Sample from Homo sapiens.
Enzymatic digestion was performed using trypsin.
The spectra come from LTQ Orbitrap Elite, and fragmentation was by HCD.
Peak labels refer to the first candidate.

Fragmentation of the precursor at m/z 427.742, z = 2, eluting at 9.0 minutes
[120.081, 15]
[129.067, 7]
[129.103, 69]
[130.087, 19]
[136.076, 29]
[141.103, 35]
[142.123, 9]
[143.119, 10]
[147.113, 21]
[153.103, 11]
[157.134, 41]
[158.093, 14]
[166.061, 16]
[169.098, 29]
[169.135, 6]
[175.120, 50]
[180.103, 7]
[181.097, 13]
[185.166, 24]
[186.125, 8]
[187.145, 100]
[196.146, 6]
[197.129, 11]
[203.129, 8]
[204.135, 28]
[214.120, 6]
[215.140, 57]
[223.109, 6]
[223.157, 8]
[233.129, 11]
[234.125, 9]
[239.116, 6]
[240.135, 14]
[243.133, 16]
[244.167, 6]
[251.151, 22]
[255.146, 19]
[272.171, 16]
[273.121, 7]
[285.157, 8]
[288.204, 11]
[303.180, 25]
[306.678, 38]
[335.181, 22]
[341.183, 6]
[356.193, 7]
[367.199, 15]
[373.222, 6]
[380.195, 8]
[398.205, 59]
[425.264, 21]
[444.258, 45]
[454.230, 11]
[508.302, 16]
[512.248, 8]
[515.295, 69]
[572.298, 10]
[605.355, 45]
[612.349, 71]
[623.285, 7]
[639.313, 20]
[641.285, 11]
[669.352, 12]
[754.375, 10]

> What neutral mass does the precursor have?
First m/z − 1.00728, then × 2: 853.469 Da.

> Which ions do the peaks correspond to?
{"175.120": "y1 +R", "272.171": "y2 +P", "373.222": "y3 +T", "444.258": "y4 +A", "515.295": "y5 +A", "612.349": "y6 +P", "306.678": "y6(2+)", "243.133": "b2 +LE", "158.093": "y1-NH3", "255.146": "y2-NH3", "356.193": "y3-NH3", "214.120": "y4-NH3(2+)", "215.140": "a2", "240.135": "int(PAA)", "341.183": "int(PAAT)"}

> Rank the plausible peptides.
1. LEPAATPR	99%

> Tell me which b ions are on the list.
b2.